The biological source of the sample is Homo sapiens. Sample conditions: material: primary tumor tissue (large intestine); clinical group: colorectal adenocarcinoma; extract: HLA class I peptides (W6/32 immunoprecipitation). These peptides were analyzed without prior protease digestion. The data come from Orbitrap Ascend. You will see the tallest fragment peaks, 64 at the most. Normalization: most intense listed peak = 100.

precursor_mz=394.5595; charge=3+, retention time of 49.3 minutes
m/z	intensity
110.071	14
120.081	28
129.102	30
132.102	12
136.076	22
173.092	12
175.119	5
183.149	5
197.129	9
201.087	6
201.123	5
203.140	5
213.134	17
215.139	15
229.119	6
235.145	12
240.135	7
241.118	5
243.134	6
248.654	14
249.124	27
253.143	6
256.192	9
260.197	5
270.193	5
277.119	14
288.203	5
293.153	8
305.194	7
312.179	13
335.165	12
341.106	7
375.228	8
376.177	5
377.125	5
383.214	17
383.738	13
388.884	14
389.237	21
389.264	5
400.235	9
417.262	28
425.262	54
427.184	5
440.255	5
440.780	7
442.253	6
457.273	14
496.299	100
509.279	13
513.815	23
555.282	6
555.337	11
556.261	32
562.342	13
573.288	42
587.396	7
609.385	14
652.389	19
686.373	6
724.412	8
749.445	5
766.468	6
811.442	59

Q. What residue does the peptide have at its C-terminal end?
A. Leucine or isoleucine, i.e. L/I.

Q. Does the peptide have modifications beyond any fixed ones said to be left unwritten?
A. Modifications to report: none.

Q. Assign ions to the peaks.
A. y1 +I = 132.102, y2 +R = 288.203, y3 +H = 425.262, y3^2 = 213.134, y4 +A = 496.299, y4^2 = 248.654, y5 +I = 609.385, y5^2 = 305.194, y6 +D = 724.412, y7 +S = 811.442, b5 = 573.288, b6 +I = 686.373, y2-H2O = 270.193, b2-H2O = 240.135, b2-NH3 = 241.118, b4-H2O = 440.255, b5-H2O = 555.282, b5-NH3 = 556.261, prec-NH3^3 = 388.884, internal LS = 201.123, internal EL-CO = 215.139, internal DI = 229.119, internal EL = 243.134, imm H = 110.071

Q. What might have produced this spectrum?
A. KELSDIAHRI - 99%

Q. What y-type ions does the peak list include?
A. y1, y2, y3, y4, y5, y6 and y7.

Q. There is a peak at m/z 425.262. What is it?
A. At m/z 425.262 the ion is y3, which denotes the last 3 residues (HRI), charge 1+.

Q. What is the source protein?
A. Fructose-bisphosphate aldolase A (ALDOA, P04075), residues 14 to 23.